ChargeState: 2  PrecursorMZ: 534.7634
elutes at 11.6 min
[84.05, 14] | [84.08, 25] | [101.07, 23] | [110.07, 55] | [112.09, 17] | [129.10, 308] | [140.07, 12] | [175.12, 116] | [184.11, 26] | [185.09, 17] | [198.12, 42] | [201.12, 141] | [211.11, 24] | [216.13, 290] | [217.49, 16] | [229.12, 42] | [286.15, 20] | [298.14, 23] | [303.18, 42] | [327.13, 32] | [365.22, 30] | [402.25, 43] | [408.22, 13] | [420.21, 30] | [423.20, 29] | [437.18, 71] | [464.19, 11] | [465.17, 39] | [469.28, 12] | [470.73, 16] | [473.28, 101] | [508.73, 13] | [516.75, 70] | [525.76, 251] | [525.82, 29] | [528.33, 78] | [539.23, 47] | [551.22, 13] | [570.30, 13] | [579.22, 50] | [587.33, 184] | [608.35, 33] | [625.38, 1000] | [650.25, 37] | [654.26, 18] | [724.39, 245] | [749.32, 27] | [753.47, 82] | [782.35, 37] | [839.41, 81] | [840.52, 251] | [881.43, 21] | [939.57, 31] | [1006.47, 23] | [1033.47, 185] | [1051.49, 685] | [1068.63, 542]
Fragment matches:
immonium Q-NH3	84.05
a(1)	101.07
immonium H	110.07
immonium R-NH3	112.09
y(1)	175.12
y(2)-NH3	286.15
y(2)	303.18
b(3)-H2O	327.13
y(3)	402.25
y(7)(2+)	420.21
b(4)-H2O	464.19
b(4)-NH3	465.17
y(8)(2+)	470.73
y(4)	473.28
parent-H2O(2+)	525.76
y(5)-NH3	570.30
b(5)-NH3	579.22
y(5)	587.33
b(6)-NH3	650.25
y(6)	724.39
b(7)-NH3	749.32
y(7)	839.41
Best match: QTDHNAVQR
Certainty: 99%
PTMs: none | Elemental formula: C42H69N17O16 | Mass error: +1.3 ppm | Intensity explained: 25% | Cleavages seen: 8 of 8 | Species: Homo sapiens | Neutral mass: 1067.512 Da

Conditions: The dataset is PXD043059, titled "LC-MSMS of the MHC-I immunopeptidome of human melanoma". The sample originates from Homo sapiens. Sample details: extract: MHC class I immunoprecipitated peptides. There was no protease digestion in this experiment. These spectra were measured on orbitrap.